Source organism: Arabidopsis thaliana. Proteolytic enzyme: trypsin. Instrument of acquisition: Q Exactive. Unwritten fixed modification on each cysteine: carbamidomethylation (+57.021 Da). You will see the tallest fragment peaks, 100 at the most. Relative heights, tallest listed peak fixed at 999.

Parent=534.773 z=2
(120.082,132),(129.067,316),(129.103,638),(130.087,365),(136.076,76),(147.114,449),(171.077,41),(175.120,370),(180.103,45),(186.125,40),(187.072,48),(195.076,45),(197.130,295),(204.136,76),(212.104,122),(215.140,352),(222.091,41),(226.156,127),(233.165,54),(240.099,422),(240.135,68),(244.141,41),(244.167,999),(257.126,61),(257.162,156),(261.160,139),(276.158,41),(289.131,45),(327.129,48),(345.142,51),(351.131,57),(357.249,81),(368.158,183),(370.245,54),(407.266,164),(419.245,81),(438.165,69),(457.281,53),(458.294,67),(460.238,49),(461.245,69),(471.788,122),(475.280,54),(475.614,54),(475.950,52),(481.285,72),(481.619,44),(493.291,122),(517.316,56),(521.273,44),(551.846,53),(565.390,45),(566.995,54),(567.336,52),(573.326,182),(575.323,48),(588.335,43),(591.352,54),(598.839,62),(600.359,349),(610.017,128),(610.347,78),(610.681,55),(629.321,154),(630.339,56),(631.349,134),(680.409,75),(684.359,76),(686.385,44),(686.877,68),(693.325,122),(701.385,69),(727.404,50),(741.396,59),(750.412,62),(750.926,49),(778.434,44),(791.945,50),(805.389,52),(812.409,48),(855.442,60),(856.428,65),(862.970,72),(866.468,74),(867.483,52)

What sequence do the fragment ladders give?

The precursor has m/z 534.773 and charge 2+, which gives a neutral mass of 1067.531 Da.

y ladder (C-terminus first), start = water + proton (19.018):
y1 147.114: +128.096 = K
y2 244.167: +97.053 = P
y3 357.249: +113.082 = L/I
y4 458.294: +101.045 = T
y5 573.326: +115.032 = D
y6 701.385: +128.059 = Q
Taking the last y ion from MH+ leaves 367.15 = an unassigned stretch

The b series goes from the N-terminus, and its starting value is a proton (1.007):
b? 240.099: +239.092 = an unassigned stretch
b? 368.158: +128.059 = Q

Putting the steps together: [239.092 Da]QQDTLPK. This is not a full sequence. Mass does not tell L from I, so L stands for either.

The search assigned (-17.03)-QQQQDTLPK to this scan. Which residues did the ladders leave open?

239.092 = (-17.03)-QQ (calculated 239.091)
Total: 1067.525 Da calculated, 1067.531 Da from the precursor.

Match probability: 99%
Assigned peaks: y1-H2O 129.103, y1-NH3 130.087, y1 147.114, a2 212.104, b2-H2O 222.091, y2-H2O 226.156, b2 240.099, y2 244.167, int. QDT-H2O 327.129, int. QDT 345.142, b3-NH3 351.131, y3 357.249, b3 368.158, y4 458.294, y5 573.326, y6-NH3 684.359, y6 701.385, y7-NH3 812.409